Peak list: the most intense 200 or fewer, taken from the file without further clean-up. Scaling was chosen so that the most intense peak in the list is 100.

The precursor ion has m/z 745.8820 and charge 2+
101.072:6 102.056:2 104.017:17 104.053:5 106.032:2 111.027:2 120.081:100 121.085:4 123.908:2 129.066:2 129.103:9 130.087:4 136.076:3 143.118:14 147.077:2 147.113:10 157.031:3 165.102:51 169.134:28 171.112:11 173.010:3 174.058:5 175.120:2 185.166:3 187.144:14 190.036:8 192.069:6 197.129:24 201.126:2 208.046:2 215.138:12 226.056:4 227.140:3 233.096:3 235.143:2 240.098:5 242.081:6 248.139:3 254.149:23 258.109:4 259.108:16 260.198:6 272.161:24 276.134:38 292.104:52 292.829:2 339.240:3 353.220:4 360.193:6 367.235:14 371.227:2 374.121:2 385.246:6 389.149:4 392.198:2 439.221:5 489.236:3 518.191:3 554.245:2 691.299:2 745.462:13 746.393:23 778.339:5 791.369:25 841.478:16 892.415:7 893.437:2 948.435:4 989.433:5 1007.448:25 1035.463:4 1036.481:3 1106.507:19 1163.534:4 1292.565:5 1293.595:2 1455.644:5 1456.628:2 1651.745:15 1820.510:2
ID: GITIVDTPGASSMNK [99%]
Modifications: none
Formula: C62H107N17O23S
Explained intensity: 26%
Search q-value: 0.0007
Protein: Dynamin-like protein A (dynA, P54159)
Protein's organism: Bacillus subtilis
Neutral mass: 1489.749 Da
Peak annotations: 147.113 y1, 392.198 y3, 791.369 y8, 892.415 y9, 1007.448 y10, 1106.507 y11, 171.112 b2, 272.161 b3, 385.246 b4, 129.103 y1-H2O, 130.087 y1-NH3, 989.433 y10-H2O, 254.149 b3-H2O, 367.235 b4-H2O, 143.118 a2, 104.053 Imm-M

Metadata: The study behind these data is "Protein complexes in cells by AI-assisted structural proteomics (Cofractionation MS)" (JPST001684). Sample: Bacillus subtilis subsp. subtilis str. 168. Recorded for this sample: strain: 168. The digesting enzyme was trypsin. The instrument was Q Exactive.